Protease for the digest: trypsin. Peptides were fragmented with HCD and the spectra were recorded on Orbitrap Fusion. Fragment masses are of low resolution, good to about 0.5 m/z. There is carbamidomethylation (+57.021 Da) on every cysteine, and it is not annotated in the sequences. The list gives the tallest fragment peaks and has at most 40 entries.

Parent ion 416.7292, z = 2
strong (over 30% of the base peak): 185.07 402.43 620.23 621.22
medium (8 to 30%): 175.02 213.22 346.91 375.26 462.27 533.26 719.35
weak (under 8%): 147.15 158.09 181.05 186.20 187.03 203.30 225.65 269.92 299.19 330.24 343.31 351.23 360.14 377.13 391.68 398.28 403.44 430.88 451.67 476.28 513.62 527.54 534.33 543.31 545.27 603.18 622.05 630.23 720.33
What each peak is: 158.09 (y1-17); 175.02 (y1); 185.07 (a2); 213.22 (b2); 377.13 (y3); 476.28 (y4); 533.26 (y5); 534.33 (y5 13C); 543.31 (b6); 603.18 (y6-17); 620.23 (y6); 621.22 (y6 13C); 719.35 (y7); 720.33 (y7 13C)
Putative peptide: LVSGVSDR (confident)
Modified residues: none | Formula: C34H61N11O13 | Bond coverage: 7 of 7 | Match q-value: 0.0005